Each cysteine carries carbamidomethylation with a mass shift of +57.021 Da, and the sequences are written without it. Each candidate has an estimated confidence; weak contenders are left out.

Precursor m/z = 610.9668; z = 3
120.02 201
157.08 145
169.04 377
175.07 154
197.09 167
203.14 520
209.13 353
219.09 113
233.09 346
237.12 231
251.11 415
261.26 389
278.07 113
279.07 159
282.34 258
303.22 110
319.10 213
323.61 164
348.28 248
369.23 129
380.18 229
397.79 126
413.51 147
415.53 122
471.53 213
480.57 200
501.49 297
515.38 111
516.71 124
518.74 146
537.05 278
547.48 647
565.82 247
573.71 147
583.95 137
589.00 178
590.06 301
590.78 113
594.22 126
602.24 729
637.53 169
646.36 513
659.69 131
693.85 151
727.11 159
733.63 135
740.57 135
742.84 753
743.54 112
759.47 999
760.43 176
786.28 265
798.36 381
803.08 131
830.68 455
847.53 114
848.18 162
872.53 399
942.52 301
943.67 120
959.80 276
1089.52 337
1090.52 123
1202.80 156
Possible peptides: {"HVYDEDIEALVDEKR": "99%"}
Modifications: none
Molecular formula: C79H123N21O29
Theoretical neutral mass: 1829.8796 Da
Matched intensity: 34%
Cleavages seen: 9 of 14
Protein match: 2-isopropylmalate synthase (leuA, A0A2N9AQT8)
Location: 376-390
Organism: Methylorubrum extorquens
Neutral mass: 1829.879 Da
Stretches of unproven order: Y3-D4, E5-I7, A9-L10, D12-E13
What each peak is:
y1: 175.07
a2: 209.13
b2: 237.12
y2: 303.22
y8²⁺: 480.57
b8²⁺: 501.49
b4: 515.38
b9²⁺ or y9²⁺: 537.05
y4: 547.48
y5: 646.36
b6 or y6: 759.47
y13²⁺: 798.36
y7: 830.68
y14²⁺: 847.53
b7: 872.53
y8: 959.80

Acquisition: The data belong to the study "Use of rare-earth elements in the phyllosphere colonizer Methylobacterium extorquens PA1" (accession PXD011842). Taxon: Methylorubrum extorquens PA1. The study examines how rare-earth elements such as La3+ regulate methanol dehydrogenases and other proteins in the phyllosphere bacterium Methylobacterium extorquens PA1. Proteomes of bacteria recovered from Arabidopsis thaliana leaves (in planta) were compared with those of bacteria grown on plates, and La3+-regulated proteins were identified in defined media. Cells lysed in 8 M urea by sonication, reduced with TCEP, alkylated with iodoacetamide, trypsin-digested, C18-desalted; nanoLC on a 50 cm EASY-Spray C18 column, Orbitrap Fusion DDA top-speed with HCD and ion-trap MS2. Experimental condition: strain: PA1; material: bacterial cells. Peptides were produced with trypsin as the protease. Instrument: Orbitrap Fusion, HCD. Expect fragment mass errors of up to 0.5 m/z.